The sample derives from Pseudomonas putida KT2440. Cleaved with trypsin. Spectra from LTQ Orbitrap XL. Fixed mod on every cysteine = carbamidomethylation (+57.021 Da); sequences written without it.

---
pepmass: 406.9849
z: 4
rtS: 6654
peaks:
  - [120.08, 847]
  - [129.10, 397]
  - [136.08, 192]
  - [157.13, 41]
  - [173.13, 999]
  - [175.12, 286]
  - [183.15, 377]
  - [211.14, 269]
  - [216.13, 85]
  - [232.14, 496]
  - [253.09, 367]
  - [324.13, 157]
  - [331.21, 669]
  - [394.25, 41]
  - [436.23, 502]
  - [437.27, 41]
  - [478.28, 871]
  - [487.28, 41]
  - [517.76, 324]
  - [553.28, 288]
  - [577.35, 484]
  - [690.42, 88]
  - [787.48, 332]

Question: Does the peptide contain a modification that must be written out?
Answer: No, there is none to report.

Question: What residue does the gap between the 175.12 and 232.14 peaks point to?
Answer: Peak-to-peak difference 57.02; matches glycine (G), residue mass 57.02.

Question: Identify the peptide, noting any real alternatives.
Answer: {"SLDHAVSKPLVFVGR": "99%"}

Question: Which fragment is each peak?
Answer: 173.13 -> a2 | 478.28 -> y4 | 120.08 -> Imm-F | 331.21 -> y3 | 232.14 -> y2 | 577.35 -> y5 | 183.15 -> PL-28 internal | 253.09 -> DH internal | 787.48 -> y7 | 175.12 -> y1 | 211.14 -> PL internal | 324.13 -> DHA internal | 690.42 -> y6 | 216.13 -> SK internal | 394.25 -> y7^2

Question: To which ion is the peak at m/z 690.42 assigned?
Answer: The peak at m/z 690.42 is y6: the last 6 residues (LVFVGR), charge 1+.

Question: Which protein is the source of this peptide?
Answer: ATP-binding protein (PP_3988, Q88FU4), residues 420 to 434.

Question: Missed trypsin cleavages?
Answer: No site was missed.

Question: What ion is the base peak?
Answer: m/z: 173.13 | Ion: a2 | Description: the first 2 residues (SL), charge 1+, minus CO